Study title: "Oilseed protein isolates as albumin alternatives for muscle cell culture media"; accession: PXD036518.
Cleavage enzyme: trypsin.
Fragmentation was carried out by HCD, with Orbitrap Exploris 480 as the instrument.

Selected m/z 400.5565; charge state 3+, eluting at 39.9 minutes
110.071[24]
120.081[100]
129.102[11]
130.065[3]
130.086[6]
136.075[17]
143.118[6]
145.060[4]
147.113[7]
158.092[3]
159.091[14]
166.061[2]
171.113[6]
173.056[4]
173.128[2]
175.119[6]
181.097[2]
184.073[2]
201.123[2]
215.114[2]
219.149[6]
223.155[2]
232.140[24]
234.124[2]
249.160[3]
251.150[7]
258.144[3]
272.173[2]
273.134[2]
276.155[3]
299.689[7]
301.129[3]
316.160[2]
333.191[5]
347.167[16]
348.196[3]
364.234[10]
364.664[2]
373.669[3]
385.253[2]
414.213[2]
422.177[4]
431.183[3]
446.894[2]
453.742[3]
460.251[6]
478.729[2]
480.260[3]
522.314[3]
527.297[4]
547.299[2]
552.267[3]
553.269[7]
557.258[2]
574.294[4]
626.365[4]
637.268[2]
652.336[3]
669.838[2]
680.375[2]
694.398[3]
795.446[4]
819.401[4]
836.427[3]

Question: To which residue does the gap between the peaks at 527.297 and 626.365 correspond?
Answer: The gap is 99.068, which matches valine (V), residue mass 99.068.

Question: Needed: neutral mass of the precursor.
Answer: Mass (neutral) 1198.648 Da, computed as (m/z − 1.00728) × 3.

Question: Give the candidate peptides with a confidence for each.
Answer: LLHYVNLDGR (98%)

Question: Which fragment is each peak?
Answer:
m/z 110.071: imm(H)
m/z 136.075: imm(Y)
m/z 158.092: y1-NH3
m/z 175.119: y1
m/z 215.114: y2-NH3
m/z 232.140: y2
m/z 347.167: y3
m/z 364.234: b3
m/z 414.213: internal LHY
m/z 460.251: y4
m/z 478.729: y8-NH3 2+
m/z 527.297: b4
m/z 574.294: y5
m/z 626.365: b5
m/z 819.401: y7-NH3
m/z 836.427: y7

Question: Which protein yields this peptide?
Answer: Alpha-mannosidase (HID58_008604, A0ABQ8DQ50, Brassica napus), residues 337 to 346; number of other genes with the same peptide: 3.

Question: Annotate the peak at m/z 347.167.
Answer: The peak at m/z 347.167 comes from y3, that is, the last 3 residues (DGR), charge 1+.

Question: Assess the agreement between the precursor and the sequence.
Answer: The error is +1.5 ppm, given a calculated m/z of 400.5559.

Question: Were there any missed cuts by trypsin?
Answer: Zero missed sites.